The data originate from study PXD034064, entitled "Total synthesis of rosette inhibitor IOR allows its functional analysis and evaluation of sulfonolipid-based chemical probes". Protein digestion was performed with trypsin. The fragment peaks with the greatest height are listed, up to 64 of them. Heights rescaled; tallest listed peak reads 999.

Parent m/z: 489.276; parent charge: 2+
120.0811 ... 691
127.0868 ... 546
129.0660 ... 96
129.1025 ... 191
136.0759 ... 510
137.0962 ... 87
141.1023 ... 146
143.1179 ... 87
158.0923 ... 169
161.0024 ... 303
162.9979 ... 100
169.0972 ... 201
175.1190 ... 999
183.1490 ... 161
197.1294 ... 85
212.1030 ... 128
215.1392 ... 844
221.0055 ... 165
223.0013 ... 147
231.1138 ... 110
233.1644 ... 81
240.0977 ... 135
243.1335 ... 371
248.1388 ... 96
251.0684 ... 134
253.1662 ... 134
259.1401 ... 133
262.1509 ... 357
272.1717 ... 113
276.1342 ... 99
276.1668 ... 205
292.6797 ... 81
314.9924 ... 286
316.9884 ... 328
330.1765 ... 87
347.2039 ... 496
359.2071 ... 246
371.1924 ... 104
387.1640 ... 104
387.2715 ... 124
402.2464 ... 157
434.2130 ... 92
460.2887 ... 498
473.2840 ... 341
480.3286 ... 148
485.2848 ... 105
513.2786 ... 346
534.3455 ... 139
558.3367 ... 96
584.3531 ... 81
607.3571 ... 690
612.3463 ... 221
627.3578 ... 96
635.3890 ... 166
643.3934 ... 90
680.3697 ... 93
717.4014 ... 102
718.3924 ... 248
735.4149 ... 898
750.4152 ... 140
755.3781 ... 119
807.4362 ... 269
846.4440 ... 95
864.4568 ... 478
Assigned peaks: 175.1190: y1+, 276.1668: y2+, 347.2039: y3+, 460.2887: y4+, 607.3571: y5+, 735.4149: y6+, 864.4568: y7+, 243.1335: b2+, 371.1924: b3+, 158.0923: y1-NH3+, 259.1401: y2-NH3+, 330.1765: y3-NH3+, 717.4014: y6-H2O+, 718.3924: y6-NH3+, 359.2071: y6-H2O++, 846.4440: y7-H2O+, 215.1392: a2+, 248.1388: QF-CO internal, 276.1342: QF internal, 120.0811: imm(F)
Top hit: IEQFLATR
Confidence in the match: high
Modifications: none
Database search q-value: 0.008
Protein: Glutathione S-transferase (PTSG_01007, F2TY46)
Organism: Salpingoeca rosetta